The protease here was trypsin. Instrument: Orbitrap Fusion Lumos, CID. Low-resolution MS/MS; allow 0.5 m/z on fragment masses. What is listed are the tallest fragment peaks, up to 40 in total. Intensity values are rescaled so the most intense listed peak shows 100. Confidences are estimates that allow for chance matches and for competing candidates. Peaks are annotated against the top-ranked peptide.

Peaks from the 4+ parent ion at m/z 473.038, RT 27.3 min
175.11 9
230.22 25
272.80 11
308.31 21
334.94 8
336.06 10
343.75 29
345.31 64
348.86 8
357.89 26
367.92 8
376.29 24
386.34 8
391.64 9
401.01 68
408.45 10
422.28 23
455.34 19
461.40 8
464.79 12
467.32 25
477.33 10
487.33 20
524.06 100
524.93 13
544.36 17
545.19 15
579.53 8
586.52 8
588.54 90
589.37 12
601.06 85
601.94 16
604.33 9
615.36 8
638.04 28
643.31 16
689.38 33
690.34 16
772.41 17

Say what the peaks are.
b4++ 308.31
y4++ 345.31
b5-H2O++ 348.86
b5++ 357.89
y1 376.29
b7+++ 401.01
b6++ 422.28
y2 477.33
y5++ 524.06
y6++ 588.54
b7++ 601.06
b4 615.36
y7++ 638.04
y4 689.38
y4 13C 690.34

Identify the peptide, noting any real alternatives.
AGEK(tmt)VEK(tmt)PDTK(tmt) (confidence 0.99)

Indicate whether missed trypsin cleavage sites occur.
Yes; the enzyme missed 1, after K4.

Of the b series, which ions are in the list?
b4, b5, b6 and b7.

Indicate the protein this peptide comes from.
Large ribosomal subunit protein eL6 (RPL6, Q02878), residues 2 to 12.

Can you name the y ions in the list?
y1, y2, y4, y5, y6 and y7.